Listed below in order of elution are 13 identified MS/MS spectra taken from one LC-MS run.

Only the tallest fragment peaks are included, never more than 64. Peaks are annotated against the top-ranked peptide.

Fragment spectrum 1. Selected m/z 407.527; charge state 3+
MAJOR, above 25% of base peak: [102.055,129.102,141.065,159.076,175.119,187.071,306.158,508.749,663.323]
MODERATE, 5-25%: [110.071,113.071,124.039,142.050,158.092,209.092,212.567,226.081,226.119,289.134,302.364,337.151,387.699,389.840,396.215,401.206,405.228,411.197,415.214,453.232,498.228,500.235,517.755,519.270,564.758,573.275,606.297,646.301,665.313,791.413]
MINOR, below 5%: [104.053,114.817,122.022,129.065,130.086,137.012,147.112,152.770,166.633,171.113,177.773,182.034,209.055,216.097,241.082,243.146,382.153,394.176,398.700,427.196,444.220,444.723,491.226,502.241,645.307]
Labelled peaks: E immonium = 102.055, M immonium = 104.053, y1-NH3 = 158.092, a2 = 159.076, y1 = 175.119, b2 = 187.071, int(NK) = 243.146, y2-NH3 = 289.134, y2 = 306.158, y7-NH3(2+) = 387.699, y7(2+) = 396.215, y3 = 405.228, y8-NH3(2+) = 444.723, y8(2+) = 453.232, y4-NH3 = 502.241, y9-H2O(2+) = 508.749, y9(2+) = 517.755, y4 = 519.270, y10-H2O(2+) = 573.275, y5 = 606.297, y6-H2O = 645.307, y6-NH3 = 646.301, y6 = 663.323, y7 = 791.413
Leading candidate: GEENKGSNVMR (99%)
Modified residues: none
Elemental formula: C47H81N17O19S
Theoretical neutral mass: 1219.5615 Da
Residues whose order the peaks leave open: G1-E2

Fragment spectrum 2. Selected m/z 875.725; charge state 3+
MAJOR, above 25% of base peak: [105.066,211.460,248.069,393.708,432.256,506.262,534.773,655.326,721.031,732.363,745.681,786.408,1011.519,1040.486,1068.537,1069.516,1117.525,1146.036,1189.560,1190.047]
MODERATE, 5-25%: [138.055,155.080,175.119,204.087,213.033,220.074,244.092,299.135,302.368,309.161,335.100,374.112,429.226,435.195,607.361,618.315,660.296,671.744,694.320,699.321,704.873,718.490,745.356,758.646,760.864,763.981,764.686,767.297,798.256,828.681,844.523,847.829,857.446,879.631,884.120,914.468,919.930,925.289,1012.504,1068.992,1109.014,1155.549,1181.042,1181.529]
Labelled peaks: int(GP) = 155.080, y1 = 175.119, a2 = 220.074, b2 = 248.069, int(SGPG) = 299.135, b3 = 335.100, b4-H2O = 374.112, y7(2+) = 393.708, y8(2+) = 429.226, y3 = 432.256, y10(2+) = 506.262, y11(2+) = 534.773, y5 = 618.315, y14(2+) = 655.326, y16(2+) = 732.363, y17(2+) = 760.864, y7 = 786.408, y8 = 857.446, y9 = 914.468, y21(2+) = 919.930, y10 = 1011.519, y24(2+) = 1040.486, y11 = 1068.537, y25(2+) = 1068.992, y26-NH3(2+) = 1109.014, y26(2+) = 1117.525, y27(2+) = 1146.036, y28-NH3(2+) = 1181.042, y28-NH3(2+) M+1 = 1181.529, y28(2+) = 1189.560, y28(2+) M+1 = 1190.047
Leading candidate: SC(cam)SGPGPGSSSGSGPGPGSGPGAPAADKER (99%)
Modified residues: carbamidomethylation on C2
Elemental formula: C104H165N35O43S
Theoretical neutral mass: 2624.1521 Da
Protein's organism: Mus musculus
Residues whose order the peaks leave open: S1-C2, P7-S9, S10-S13, P15-G16, P17-S19, P24-A25, A26-D27, K28-E29

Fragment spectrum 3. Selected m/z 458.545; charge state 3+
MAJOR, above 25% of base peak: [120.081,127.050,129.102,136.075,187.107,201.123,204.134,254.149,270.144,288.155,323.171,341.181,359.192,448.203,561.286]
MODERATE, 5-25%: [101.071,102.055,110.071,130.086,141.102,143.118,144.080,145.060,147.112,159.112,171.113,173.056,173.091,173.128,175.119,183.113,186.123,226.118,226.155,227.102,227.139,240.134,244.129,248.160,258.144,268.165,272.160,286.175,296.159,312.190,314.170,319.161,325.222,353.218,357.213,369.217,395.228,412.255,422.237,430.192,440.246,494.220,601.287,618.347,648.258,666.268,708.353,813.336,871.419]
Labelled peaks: E immonium = 102.055, F immonium = 120.081, y1-H2O = 129.102, y1-NH3 = 130.086, Y immonium = 136.075, a2 = 145.060, y1 = 147.112, b2 = 173.056, y2-H2O = 186.123, y2-NH3 = 187.107, y2 = 204.134, y3 = 319.161, y4-H2O = 430.192, y4 = 448.203, int(SDKY) = 494.220, y5 = 561.286, y10(2+) = 601.287, b6-H2O = 648.258, b6 = 666.268, y6 = 708.353, b7 = 813.336, y7 = 871.419
Leading candidate: GDSDKYFIEDGK (99%)
Modified residues: none
Elemental formula: C60H88N14O23
Theoretical neutral mass: 1372.6147 Da
Protein's organism: Mus musculus
Residues whose order the peaks leave open: G1-D2, S3-K5

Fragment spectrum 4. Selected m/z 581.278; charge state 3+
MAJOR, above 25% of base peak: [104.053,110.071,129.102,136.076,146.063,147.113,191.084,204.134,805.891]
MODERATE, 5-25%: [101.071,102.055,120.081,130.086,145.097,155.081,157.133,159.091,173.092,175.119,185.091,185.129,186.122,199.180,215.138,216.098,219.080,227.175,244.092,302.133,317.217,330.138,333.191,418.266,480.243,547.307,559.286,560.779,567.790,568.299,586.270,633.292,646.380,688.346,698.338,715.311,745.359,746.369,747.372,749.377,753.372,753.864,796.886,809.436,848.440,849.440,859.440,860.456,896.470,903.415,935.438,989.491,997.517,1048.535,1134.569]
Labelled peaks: Q immonium = 101.071, E immonium = 102.055, M immonium = 104.053, H immonium = 110.071, F immonium = 120.081, y1-H2O = 129.102, y1-NH3 = 130.086, Y immonium = 136.076, y1 = 147.113, y2-H2O = 186.122, a2 = 191.084, y2 = 204.134, int(TL) = 215.138, int(SQ) = 216.098, b2 = 219.080, y3 = 317.217, int(SQN) = 330.138, y4 = 418.266, y5 = 547.307, y10(2+) = 567.790, y10(2+) M+1 = 568.299, y6 = 646.380, y13-H2O(2+) = 753.372, y13-NH3(2+) = 753.864, y14-H2O(2+) = 796.886, y14(2+) = 805.891, y7 = 809.436, y8 = 896.470, y9 = 997.517, y10 = 1134.569
Leading candidate: MSQNFHTSYVETLGK (99%)
Modified residues: none
Elemental formula: C76H116N20O25S
Theoretical neutral mass: 1740.8141 Da
Residues whose order the peaks leave open: Q3-F5

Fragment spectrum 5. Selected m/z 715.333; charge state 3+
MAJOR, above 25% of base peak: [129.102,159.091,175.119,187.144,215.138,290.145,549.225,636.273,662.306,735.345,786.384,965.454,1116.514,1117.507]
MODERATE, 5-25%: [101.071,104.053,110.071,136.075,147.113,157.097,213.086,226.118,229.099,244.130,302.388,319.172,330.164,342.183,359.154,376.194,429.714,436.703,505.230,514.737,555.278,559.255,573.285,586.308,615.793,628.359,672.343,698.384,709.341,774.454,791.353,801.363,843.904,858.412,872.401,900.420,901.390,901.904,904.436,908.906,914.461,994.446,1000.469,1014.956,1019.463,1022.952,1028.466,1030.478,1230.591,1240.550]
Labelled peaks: Q immonium = 101.071, a2 = 129.102, b2 = 157.097, W immonium = 159.091, y1 = 175.119, y2 = 290.145, b6(2+) = 342.183, b9(2+) = 514.737, y5 = 549.225, b5 = 586.308, y6 = 662.306, y7 = 791.353, b8 = 900.420, y8 = 904.436, y17(2+) = 994.446, a9 = 1000.469, y9 = 1019.463, y18(2+) = 1022.952, b9 = 1028.466, y10 = 1116.514, b11 = 1240.550
Leading candidate: VGWSRPGC(cam)QPDLELGSDDR (99%)
Modified residues: carbamidomethylation on C8
Elemental formula: C89H138N28O32S
Theoretical neutral mass: 2142.9753 Da
Protein's organism: Mus musculus
Residues whose order the peaks leave open: W3-R5, G7-C8, G15-D17
Likely co-fragmented peptide: TLDKDPMLLSGTHVMEGSGR (3+), giving b2 = 215.138, y3 = 319.172, b3 = 330.164, y4 = 376.194, y5 = 505.230, b5 = 573.285, y6 = 636.273, y7 = 735.345, y8 = 872.401, b8 = 914.461, y10 = 1030.478, y11 = 1117.507, y12 = 1230.591

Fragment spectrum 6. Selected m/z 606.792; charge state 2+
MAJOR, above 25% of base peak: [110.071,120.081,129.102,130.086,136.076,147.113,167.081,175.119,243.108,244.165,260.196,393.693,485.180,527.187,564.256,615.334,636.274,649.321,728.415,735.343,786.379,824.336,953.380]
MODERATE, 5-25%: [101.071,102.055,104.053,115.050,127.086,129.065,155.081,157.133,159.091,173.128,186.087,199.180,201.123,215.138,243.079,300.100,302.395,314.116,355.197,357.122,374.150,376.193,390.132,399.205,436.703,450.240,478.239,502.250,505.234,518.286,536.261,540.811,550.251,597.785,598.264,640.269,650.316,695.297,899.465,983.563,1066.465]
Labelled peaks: Q immonium = 101.071, E immonium = 102.055, M immonium = 104.053, H immonium = 110.071, y1-H2O = 129.102, y1-NH3 = 130.086, y1 = 147.113, b2 = 243.079, y2 = 260.196, b3 = 314.116, int(MEE) = 390.132, y6(2+) = 393.693, y7(2+) = 450.240, y4 = 518.286, int(HMEE) = 527.187, a5 = 536.261, b5 = 564.256, prec-H2O(2+) = 597.785, y5 = 649.321, y5 M+1 = 650.316, b6 = 695.297, y6 = 786.379, b7 = 824.336, y7 = 899.465, b8 = 953.380, b9 = 1066.465
Leading candidate: (pyro)-QMAIHMEELK (99%)
Modified residues: cyclisation to pyroglutamate on the N-terminus
Elemental formula: C52H85N13O16S2
Theoretical neutral mass: 1211.5679 Da
Protein's organism: Mus musculus
Residues whose order the peaks leave open: Q1-M2

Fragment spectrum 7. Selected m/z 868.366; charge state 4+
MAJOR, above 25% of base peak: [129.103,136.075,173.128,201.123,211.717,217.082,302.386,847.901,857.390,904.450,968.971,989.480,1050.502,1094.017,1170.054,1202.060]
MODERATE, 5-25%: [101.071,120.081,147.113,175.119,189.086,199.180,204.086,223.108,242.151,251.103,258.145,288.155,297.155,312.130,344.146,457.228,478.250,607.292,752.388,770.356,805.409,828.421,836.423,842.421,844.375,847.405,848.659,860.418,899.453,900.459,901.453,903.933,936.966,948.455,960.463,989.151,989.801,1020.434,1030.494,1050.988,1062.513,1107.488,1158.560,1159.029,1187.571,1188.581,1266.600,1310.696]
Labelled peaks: y1-H2O = 129.103, Y immonium = 136.075, y1 = 147.113, a2 = 199.180, y2-H2O = 258.145, int(LDD) = 344.146, b4 = 457.228, y4 = 478.250, y5 = 607.292, y6 = 770.356, b8 = 828.421, y7 = 857.390, y8 = 1020.434, y9 = 1107.488
Leading candidate: LLDDISNGYDDTEDGGHTLGDC(cam)SYSYETTEK (90%)
Modified residues: carbamidomethylation on C22
Elemental formula: C144H212N36O62S
Theoretical neutral mass: 3469.4263 Da
Residues whose order the peaks leave open: L1-D4, I5-G8, Y9-C22, T28-E30

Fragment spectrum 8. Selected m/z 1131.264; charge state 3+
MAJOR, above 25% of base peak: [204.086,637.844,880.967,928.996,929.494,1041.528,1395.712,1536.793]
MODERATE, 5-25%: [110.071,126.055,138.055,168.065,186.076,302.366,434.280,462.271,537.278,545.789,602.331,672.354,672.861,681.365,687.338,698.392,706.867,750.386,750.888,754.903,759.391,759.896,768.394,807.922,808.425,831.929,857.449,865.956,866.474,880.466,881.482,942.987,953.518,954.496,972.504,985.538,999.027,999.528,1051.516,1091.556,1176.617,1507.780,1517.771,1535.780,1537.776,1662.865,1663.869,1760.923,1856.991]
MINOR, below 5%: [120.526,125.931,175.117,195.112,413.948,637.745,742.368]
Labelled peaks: H immonium = 110.071, y1 = 175.117, int(PP) = 195.112, int(PPPGL) = 462.271, b10-NH3(2+) = 537.278, b10(2+) = 545.789, b11(2+) = 602.331, b12(2+) = 637.844, b13-H2O(2+) = 672.354, b13-NH3(2+) = 672.861, b13(2+) = 681.365, y7 = 687.338, b6 = 698.392, y16(2+) = 754.903, b15-H2O(2+) = 759.391, b15-H2O(2+) M+1 = 759.896, b15(2+) = 768.394, b16-H2O(2+) = 807.922, y18(2+) = 831.929, y9 = 857.449, b8 = 866.474, y19(2+) = 880.466, y19(2+) M+1 = 880.967, y19(2+) M+2 = 881.482, y20(2+) = 928.996, y20(2+) M+1 = 929.494, b9 = 953.518, y21(2+) = 972.504, b20(2+) = 999.027, b20(2+) M+1 = 999.528, y11 = 1041.528, y15 = 1395.712, a15 = 1507.780, b15-H2O = 1517.771, b15 = 1535.780, b15 M+1 = 1536.793, b15 M+2 = 1537.776, y18 = 1662.865, y18 M+1 = 1663.869, y20 = 1856.991
Leading candidate: RLNNLSPASHLASSSPPPGLPSGLPSGLPSGSPSR (99%)
Modified residues: none
Elemental formula: C146H239N45O48
Theoretical neutral mass: 3390.7644 Da
Residues whose order the peaks leave open: R1-S6, P7-A8, P18-G19, P21-L24, P25-S26, G27-L28, P29-S34

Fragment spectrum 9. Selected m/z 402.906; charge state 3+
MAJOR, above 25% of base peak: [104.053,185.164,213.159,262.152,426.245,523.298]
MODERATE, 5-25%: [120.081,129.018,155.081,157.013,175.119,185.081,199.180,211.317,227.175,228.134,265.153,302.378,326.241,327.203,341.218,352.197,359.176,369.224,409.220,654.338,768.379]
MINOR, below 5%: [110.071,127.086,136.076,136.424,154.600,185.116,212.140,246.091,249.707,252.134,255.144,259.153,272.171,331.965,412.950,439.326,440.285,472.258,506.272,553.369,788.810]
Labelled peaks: M immonium = 104.053, int(PG-CO) = 127.086, int(PG) = 155.081, y1 = 175.119, y3(2+) = 185.116, a2 = 185.164, int(LL-CO) = 199.180, b2 = 213.159, int(LL) = 227.175, int(LN) = 228.134, int(NM) = 246.091, int(PGP) = 252.134, y2-NH3 = 255.144, y5(2+) = 262.152, y2 = 272.171, b3 = 326.241, int(LLN) = 341.218, y3-NH3 = 352.197, int(LNM) = 359.176, y3 = 369.224, y4-NH3 = 409.220, y4 = 426.245, b4 = 439.326, int(VLLN) = 440.285, int(LLNM) = 472.258, y5-NH3 = 506.272, y5 = 523.298, b5 = 553.369, y6 = 654.338, y7 = 768.379
Leading candidate: LVLLNMPGPPR (99%)
Modified residues: none
Elemental formula: C55H95N15O13S
Theoretical neutral mass: 1205.6954 Da
Residues whose order the peaks leave open: L1-V2

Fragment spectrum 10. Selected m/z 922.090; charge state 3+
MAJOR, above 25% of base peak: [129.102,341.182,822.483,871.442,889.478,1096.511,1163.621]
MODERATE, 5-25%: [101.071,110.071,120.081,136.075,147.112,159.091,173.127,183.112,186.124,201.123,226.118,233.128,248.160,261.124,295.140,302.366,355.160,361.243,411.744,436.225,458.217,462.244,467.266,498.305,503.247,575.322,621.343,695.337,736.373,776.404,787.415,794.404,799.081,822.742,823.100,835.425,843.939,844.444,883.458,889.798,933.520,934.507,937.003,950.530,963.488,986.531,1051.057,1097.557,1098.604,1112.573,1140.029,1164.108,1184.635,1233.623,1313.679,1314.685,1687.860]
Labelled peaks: Q immonium = 101.071, H immonium = 110.071, F immonium = 120.081, y1-H2O = 129.102, Y immonium = 136.075, y1 = 147.112, W immonium = 159.091, y5 = 621.343, y6 = 736.373, y7 = 835.425, y8 = 963.488, y18(2+) = 1096.511, y19(2+) = 1140.029
Leading candidate: GGAGGWSPSDSDHYQWLQVDFGNRK (90%)
Modified residues: none
Elemental formula: C122H170N36O39
Theoretical neutral mass: 2763.2426 Da
Residues whose order the peaks leave open: G1-W6, P8-L17, F21-R24

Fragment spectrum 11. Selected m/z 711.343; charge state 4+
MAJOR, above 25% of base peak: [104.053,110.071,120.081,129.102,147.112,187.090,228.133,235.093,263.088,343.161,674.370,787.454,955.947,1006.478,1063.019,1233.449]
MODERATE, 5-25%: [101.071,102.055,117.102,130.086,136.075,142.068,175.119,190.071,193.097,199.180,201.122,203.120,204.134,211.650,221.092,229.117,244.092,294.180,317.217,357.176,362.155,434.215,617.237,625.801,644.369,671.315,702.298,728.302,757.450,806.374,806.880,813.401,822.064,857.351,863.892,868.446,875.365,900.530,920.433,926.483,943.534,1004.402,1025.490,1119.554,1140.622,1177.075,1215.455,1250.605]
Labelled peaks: Q immonium = 101.071, M immonium = 104.053, H immonium = 110.071, F immonium = 120.081, y1-H2O = 129.102, y1-NH3 = 130.086, Y immonium = 136.075, y1 = 147.112, int(DL-CO) = 201.122, int(VQ) = 228.133, int(DL) = 229.117, a2 = 235.093, int(QD) = 244.092, b2 = 263.088, y2 = 294.180, int(VQD) = 343.161, int(QDL) = 357.176, b3 = 362.155, y10(2+) = 625.801, y17(3+) = 671.315, y13(2+) = 806.374, y13(2+) M+1 = 806.880, b7-H2O = 813.401, y14(2+) = 863.892, y15(2+) = 920.433, y16(2+) = 955.947, y17(2+) = 1006.478, y8 = 1025.490, y18(2+) = 1063.019, y19(2+) = 1119.554, y20(2+) = 1177.075, y10 = 1250.605
Leading candidate: MMVQDLITALDHSHPQHYTQAMFK (99%)
Modified residues: none
Elemental formula: C125H192N34O36S3
Theoretical neutral mass: 2841.3401 Da
Residues whose order the peaks leave open: H12-H14, P15-Q16, H17-M22
Likely co-fragmented peptide: EMEREAEENDLLEDILGK (3+), giving y2 = 204.134, y3 = 317.217, y6 = 674.370, y7 = 787.454, b7 = 875.365, y8 = 900.530, b8 = 1004.402

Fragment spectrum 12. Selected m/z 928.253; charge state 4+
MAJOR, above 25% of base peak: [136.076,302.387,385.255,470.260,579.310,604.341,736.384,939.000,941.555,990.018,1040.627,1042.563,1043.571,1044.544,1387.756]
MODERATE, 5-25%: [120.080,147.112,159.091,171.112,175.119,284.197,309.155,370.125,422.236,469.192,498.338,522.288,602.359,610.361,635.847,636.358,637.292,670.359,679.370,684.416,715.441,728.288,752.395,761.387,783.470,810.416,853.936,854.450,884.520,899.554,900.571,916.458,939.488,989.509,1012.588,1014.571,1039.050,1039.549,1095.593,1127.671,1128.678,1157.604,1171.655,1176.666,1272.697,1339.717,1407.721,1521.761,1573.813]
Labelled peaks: Y immonium = 136.076, y1 = 147.112, int(PPN) = 309.155, int(IPPN) = 422.236, y4 = 470.260, b7 = 736.384, y13-NH3(2+) = 752.395, y14(2+) = 810.416, y15(2+) = 853.936, y15(2+) M+1 = 854.450, y17(2+) = 939.000, y17(2+) M+1 = 939.488, y18(2+) = 989.509, y18(2+) M+1 = 990.018, y9 = 1012.588, y19(2+) = 1039.050, y19(2+) M+1 = 1039.549, b10 = 1044.544, y20(2+) = 1095.593, b11 = 1157.604, b13-H2O = 1339.717
Leading candidate: VPEPEAIPPNILSYLVTGISVNC(cam)AYTSKILPPEK (90%)
Modified residues: carbamidomethylation on C23
Elemental formula: C170H273N39O51S
Theoretical neutral mass: 3708.9688 Da
Residues whose order the peaks leave open: V1-I7, P8-N10, L12-Y14, G18-I19, V21-Y25, T26-L30, P31-E33
Likely co-fragmented peptide: GLIWDTMVGTVWIPLR (2+), giving b2 = 171.112, y1 = 175.119, b3 = 284.197, y3 = 385.255, y4 = 498.338, y5 = 684.416, y7 = 884.520, b8 = 916.458, y8 = 941.555, y9 = 1040.627, y10 = 1171.655, y11 = 1272.697, y13 = 1573.813

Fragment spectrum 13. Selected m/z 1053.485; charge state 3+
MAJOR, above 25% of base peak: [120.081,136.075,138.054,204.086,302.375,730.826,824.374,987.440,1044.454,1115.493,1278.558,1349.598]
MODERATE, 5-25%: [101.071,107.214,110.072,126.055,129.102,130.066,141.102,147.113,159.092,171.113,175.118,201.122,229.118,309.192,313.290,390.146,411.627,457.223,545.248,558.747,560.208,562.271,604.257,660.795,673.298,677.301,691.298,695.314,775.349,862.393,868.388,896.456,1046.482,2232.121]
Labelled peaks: Q immonium = 101.071, F immonium = 120.081, Y immonium = 136.075, y1 = 175.118, int(LS) = 201.122, b3 = 390.146, y4-NH3 = 545.248, b5-H2O = 560.208, y4 = 562.271, b6-H2O = 673.298, y5 = 677.301, b6 = 691.298, y6 = 824.374, y7 = 987.440, y8 = 1044.454, y9 = 1115.493, y10 = 1278.558, y11 = 1349.598
Leading candidate: NQM(ox)STIAGDC(cam)LLSAAFIAYAGYFDQQMR (90%)
Modified residues: oxidation on M3 and carbamidomethylation on C10
Elemental formula: C137H208N36O44S3
Theoretical neutral mass: 3157.4307 Da
Residues whose order the peaks leave open: N1-M3, S4-I6, A7-I17, Q25-M27

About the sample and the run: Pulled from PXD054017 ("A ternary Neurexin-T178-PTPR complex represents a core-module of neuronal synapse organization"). The study's record names Mus musculus and Rattus norvegicus. Brain or neuron membrane fractions solubilized in CL-91, affinity-purified, run briefly on SDS-PAGE, lanes cut in two sections, in-gel trypsin digest; nanoLC C18, acetic acid/acetonitrile gradient, Orbitrap Elite (CID top10) or Q Exactive HF-X (HCD top25), positive mode. Experimental condition: material: brain membrane fraction; treatment: none (input membranes); method: Q Exactive HF-X, HCD top25. The digesting enzyme was trypsin. For these spectra the fragmentation method was HCD.